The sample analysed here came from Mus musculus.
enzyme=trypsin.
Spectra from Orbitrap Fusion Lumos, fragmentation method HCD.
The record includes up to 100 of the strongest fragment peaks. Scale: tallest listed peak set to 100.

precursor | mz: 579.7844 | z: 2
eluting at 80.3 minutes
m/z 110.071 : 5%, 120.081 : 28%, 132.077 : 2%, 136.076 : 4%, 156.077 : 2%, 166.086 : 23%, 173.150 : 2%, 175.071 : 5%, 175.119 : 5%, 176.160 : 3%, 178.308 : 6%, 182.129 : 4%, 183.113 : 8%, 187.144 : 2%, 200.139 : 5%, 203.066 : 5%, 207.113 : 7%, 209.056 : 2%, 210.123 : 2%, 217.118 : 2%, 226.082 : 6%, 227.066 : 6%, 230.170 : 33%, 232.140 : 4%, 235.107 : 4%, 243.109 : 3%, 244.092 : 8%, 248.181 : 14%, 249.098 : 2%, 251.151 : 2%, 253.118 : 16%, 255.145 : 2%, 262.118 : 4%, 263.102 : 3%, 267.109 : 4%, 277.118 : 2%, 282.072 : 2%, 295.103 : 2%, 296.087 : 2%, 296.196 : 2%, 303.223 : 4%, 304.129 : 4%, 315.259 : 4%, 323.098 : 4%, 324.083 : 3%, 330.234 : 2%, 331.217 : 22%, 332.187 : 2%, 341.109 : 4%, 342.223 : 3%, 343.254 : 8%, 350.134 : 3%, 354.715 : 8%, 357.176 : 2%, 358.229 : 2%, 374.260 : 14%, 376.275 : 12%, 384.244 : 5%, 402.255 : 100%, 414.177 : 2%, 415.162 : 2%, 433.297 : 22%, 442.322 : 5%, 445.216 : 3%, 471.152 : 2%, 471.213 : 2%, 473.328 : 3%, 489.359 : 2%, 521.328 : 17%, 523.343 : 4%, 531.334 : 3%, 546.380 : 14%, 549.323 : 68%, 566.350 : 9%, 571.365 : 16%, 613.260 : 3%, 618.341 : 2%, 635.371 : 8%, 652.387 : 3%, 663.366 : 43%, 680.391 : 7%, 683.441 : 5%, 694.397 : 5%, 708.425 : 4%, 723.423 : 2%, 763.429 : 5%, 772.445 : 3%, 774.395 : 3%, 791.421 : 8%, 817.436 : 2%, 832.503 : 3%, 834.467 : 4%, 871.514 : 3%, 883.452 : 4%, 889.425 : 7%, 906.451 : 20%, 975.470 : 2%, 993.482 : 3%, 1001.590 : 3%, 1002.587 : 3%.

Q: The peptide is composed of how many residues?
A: 8 amino acid residues.

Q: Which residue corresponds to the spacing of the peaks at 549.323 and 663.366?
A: Subtraction gives 114.043, which matches the residue mass of asparagine (N) (114.043).

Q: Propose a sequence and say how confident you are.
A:
* [TMT6plex]-TAFNQDSF: 99%

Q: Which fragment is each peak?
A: 402.255 [b2] | 549.323 [b3] | 663.366 [b4] | 230.170 [tag ion] | 120.081 [imm. F] | 166.086 [y1] | 331.217 [b1] | 906.451 [b6] | 521.328 [a3] | 253.118 [y2] | 374.260 [a2] | 791.421 [b5] | 635.371 [a4] | 244.092 [internal-QD] | 889.425 [b6-NH3] | 763.429 [a5] | 203.066 [internal-DS] | 384.244 [b2-H2O] | 175.071 [internal-DS-CO] | 303.223 [a1] | 262.118 [internal-FN] | 235.107 [y2-H2O] | 243.109 [internal-NQ] | 993.482 [b7] | 350.134 [y3-H2O] | 774.395 [b5-NH3] | 975.470 [b7-H2O]